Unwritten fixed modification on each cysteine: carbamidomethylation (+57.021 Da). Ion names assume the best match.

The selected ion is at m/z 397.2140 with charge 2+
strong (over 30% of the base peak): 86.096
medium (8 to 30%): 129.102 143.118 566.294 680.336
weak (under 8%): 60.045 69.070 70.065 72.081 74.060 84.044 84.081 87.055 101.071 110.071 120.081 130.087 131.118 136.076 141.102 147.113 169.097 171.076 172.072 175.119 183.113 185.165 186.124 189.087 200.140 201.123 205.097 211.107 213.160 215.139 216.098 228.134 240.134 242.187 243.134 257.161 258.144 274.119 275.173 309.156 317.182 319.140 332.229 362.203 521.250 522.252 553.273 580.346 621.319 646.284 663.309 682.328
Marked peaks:
y1 +K 147.11
y2 +Q 275.17
y3 +S 362.20
y5 +GF 566.29
y6 +N 680.34
b2 +IN 228.13
y1-H2O 129.10
y1-NH3 130.09
y2-NH3 258.14
y6-NH3 663.31
b2-NH3 211.11
a2 200.14
a3 257.16
internal-NG 172.07
internal-GF 205.10
internal-SQ 216.10
internal-NGF 319.14
imm. S 60.05
imm. Q-NH3 84.04
imm. K-NH3 84.08
imm. L/I 86.10
imm. N 87.06
imm. Q 101.07
imm. F 120.08
Best hit: INGFSQK
How sure: almost certain
Mods: none | Elemental formula: C35H56N10O11 | Monoisotopic mass: 792.4130 Da | Precursor mass error: +0.6 ppm | Bonds covered: 5 of 6 | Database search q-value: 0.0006 | Precursor neutral mass: 792.413 Da | Stretches of unproven order: G3-F4

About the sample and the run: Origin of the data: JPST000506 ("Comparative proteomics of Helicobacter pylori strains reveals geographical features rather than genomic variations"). Experimental condition: organism: Helicobacter pylori. Proteolysis: trypsin.